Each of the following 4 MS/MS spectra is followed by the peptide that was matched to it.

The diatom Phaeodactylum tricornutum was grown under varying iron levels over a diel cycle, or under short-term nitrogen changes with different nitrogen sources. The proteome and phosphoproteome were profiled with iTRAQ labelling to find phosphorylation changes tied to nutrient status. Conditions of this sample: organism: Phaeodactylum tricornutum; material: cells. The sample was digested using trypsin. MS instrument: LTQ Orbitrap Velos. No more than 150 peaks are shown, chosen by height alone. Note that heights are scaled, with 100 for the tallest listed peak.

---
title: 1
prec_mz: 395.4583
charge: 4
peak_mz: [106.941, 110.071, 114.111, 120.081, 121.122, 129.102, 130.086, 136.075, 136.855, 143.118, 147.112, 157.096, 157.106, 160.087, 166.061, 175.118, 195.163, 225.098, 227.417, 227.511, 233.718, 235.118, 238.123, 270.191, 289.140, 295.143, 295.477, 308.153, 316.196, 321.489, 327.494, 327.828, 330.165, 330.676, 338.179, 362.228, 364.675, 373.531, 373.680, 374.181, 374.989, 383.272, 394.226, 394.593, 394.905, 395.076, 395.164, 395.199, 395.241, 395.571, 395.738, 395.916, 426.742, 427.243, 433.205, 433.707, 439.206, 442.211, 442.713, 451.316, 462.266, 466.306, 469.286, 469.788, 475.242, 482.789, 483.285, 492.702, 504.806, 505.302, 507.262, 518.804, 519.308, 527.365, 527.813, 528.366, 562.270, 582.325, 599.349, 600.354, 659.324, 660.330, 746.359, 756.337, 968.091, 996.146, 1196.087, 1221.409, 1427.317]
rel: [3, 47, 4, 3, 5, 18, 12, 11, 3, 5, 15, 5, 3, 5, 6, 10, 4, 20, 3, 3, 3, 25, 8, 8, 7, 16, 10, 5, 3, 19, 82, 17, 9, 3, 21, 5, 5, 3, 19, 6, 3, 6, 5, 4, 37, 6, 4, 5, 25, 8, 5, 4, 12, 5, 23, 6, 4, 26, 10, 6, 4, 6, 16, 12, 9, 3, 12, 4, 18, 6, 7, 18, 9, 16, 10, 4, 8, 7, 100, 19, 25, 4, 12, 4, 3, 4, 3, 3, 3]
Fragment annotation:
175.12,y1 +R
338.18,y2 +Y
475.24,y3 +H
238.12,y3^2
562.27,y4 +S
659.32,y5 +P
330.17,y5^2
746.36,y6 +S
373.68,y6^2
442.21,y7^2 +H
295.14,y7^3
327.49,y8^3 +P
270.19,b2 +RL
383.27,b3 +L
599.35,b5 +TD
157.11,y1-H2O
364.68,y6-H2O^2
433.21,y7-H2O^2
466.31,b4-H2O
582.33,b5-NH3
225.10,internal HS
235.12,internal PH
110.07,immonium H
136.08,immonium Y
295.48,y7^3 isotope
327.83,y8^3 isotope
374.18,y6^2 isotope
433.71,y7-H2O^2 isotope
442.71,y7^2 isotope
600.35,b5 isotope
660.33,y5 isotope
Peptide call: RLLTDPHSPSHYR (99%)
Molecular formula: C69H107N23O20; Monoisotopic mass: 1577.8063 Da

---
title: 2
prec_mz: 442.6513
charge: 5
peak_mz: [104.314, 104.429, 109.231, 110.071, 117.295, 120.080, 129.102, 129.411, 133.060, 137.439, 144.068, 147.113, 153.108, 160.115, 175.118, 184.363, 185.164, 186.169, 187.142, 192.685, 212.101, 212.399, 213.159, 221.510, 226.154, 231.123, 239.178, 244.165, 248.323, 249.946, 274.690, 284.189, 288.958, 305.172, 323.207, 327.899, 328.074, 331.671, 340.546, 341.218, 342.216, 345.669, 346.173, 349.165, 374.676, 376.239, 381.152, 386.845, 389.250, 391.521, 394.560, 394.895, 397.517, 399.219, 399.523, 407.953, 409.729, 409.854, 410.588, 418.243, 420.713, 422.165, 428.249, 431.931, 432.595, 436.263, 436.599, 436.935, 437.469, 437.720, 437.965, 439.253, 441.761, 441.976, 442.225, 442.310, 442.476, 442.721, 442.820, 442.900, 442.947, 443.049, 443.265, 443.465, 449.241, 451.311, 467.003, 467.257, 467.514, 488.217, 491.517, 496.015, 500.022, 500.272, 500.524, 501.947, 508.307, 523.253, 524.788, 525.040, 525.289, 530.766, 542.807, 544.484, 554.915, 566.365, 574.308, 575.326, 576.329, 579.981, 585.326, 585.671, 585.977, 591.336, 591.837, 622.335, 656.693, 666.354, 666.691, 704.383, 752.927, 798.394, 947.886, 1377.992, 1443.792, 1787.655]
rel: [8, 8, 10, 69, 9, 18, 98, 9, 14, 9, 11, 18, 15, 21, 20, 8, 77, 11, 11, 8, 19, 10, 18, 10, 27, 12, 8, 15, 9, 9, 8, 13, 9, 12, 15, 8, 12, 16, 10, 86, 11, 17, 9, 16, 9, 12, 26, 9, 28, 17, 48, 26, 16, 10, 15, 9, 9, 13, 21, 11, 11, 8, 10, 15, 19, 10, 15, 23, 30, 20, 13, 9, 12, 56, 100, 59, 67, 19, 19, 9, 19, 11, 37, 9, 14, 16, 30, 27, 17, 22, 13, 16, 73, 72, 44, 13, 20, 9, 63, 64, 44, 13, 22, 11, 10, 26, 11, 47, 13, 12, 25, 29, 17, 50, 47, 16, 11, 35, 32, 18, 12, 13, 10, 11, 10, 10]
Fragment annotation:
147.11,y1 +K
244.17,y2 +P
341.22,y3 +P
566.37,y5 +PK
542.81,y9^2
591.34,y10^2 +P
394.56,y10^3
501.95,y13^3 +GKH
585.33,y15^3 +HL
666.35,y17^3 +DQ
213.16,b2 +LV
129.10,y1-H2O
226.15,y2-H2O
323.21,y3-H2O
185.16,a2
381.15,internal DQH
436.26,internal HLGK
110.07,immonium H
120.08,immonium F
186.17,a2 isotope
394.90,y10^3 isotope
591.84,y10^2 isotope
666.69,y17^3 isotope
Peptide call: LVDQHLGKHPNFEKPKPPK (99%)
Molecular formula: C102H161N29O26; Monoisotopic mass: 2208.2168 Da

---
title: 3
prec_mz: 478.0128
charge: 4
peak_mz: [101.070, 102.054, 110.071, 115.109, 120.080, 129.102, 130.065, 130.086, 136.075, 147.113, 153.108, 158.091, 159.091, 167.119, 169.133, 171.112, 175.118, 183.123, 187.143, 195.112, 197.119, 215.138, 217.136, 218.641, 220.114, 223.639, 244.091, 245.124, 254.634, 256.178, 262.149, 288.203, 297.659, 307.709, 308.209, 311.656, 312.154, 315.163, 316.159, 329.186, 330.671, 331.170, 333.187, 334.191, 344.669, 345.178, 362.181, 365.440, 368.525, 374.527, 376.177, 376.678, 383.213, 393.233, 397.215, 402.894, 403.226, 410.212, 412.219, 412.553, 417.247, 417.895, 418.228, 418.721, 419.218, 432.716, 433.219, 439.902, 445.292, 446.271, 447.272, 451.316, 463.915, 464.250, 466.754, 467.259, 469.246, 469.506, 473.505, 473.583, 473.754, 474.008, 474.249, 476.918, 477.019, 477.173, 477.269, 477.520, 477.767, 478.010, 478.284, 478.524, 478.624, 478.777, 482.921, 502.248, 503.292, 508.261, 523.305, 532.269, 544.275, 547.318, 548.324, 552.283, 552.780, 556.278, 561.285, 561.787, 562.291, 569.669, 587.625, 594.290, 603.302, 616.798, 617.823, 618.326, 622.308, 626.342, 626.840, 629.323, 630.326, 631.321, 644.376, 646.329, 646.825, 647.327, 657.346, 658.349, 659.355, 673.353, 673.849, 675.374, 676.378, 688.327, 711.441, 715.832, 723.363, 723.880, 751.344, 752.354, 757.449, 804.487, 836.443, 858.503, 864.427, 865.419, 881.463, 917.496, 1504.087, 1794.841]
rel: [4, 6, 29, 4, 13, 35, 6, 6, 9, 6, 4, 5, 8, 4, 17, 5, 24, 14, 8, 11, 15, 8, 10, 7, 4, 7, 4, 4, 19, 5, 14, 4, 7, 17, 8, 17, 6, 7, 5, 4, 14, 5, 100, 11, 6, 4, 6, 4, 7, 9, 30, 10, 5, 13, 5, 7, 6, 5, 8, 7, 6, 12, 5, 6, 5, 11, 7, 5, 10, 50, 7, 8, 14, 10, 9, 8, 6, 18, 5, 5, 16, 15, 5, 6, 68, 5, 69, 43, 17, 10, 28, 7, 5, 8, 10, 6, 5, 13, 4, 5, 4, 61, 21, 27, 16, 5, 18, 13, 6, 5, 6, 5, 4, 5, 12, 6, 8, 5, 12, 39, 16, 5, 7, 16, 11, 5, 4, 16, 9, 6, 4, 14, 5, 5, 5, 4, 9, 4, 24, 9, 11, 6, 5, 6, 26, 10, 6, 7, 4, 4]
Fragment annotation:
175.12,y1 +R
262.15,y2 +S
333.19,y3 +A
446.27,y4 +L
223.64,y4^2
547.32,y5 +T
675.37,y6 +Q
917.50,y8 +EL
523.31,y9^2 +K
256.18,b2 +RV
393.23,b3 +H
197.12,b3^2
508.26,b4 +D
254.63,b4^2
622.31,b5 +N
311.66,b5^2
751.34,b6 +E
376.18,b6^2
864.43,b7 +I
432.72,b7^2
561.29,b9^2 +KE
374.53,b9^3
617.82,b10^2 +L
412.22,b10^3
158.09,y1-NH3
245.12,y2-NH3
316.16,y3-NH3
658.35,y6-NH3
329.19,y6-H2O^2
120.08,b2-NH3^2
552.28,b9-H2O^2
673.35,b11-NH3^2
723.88,b12-NH3^2
473.51,p-H2O^4
473.75,p-NH3^4
478.01,p^4
187.14,internal TL-CO
215.14,internal TL
244.09,internal NE
101.07,immonium Q
102.05,immonium E
110.07,immonium H
334.19,y3 isotope
376.68,b6^2 isotope
412.55,b10^3 isotope
433.22,b7^2 isotope
447.27,y4 isotope
474.01,p-NH3^4 isotope
548.32,y5 isotope
552.78,b9-H2O^2 isotope
561.79,b9^2 isotope
562.29,b9^2 2nd isotope
618.33,b10^2 isotope
659.36,y6-NH3 isotope
673.85,b11-NH3^2 isotope
676.38,y6 isotope
752.35,b6 isotope
Peptide call: RVHDNEIKELQTLASR (99%)
Molecular formula: C80H137N27O27; Monoisotopic mass: 1908.0177 Da

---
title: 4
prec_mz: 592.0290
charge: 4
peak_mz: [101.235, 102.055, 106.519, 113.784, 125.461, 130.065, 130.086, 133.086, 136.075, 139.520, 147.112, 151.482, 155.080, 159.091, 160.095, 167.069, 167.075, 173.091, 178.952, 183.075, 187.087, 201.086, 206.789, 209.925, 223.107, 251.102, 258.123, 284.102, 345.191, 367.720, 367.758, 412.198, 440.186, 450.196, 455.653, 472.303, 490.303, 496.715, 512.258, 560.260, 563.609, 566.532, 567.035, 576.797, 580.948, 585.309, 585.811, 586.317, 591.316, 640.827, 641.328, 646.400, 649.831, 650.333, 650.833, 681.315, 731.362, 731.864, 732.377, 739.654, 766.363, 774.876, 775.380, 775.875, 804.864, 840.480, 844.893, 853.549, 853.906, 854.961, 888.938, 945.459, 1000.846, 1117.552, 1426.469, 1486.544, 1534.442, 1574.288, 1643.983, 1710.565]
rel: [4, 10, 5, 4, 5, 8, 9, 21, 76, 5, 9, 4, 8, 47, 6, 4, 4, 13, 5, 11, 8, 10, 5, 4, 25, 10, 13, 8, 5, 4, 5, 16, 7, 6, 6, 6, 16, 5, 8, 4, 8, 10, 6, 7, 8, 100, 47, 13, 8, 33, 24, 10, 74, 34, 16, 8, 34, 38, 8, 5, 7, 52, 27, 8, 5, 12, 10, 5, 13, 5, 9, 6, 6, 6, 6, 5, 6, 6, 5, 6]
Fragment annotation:
147.11,y1 +K
490.30,y4 +PFV
646.40,y5 +R
840.48,y7 +GH
585.31,y11^2
649.83,y12^2 +E
731.36,y13^2 +Y
774.88,y14^2 +S
853.91,y16^2 +GT
201.09,b2 +EA
130.09,y1-NH3
576.80,y11-NH3^2
640.83,y12-H2O^2
766.36,y14-NH3^2
183.08,b2-H2O
440.19,b4-H2O
102.06,a1
173.09,a2
223.11,internal SY-CO
251.10,internal SY
258.12,internal AW
136.08,immonium Y
159.09,immonium W
160.10,immonium W isotope
585.81,y11^2 isotope
586.32,y11^2 2nd isotope
641.33,y12-H2O^2 isotope
650.33,y12^2 isotope
650.83,y12^2 2nd isotope
731.86,y13^2 isotope
775.38,y14^2 isotope
775.88,y14^2 2nd isotope
Peptide call: EAAWNSGTSYEGGNTGHRPFVK (90%)
Molecular formula: C103H149N31O34; Monoisotopic mass: 2364.0883 Da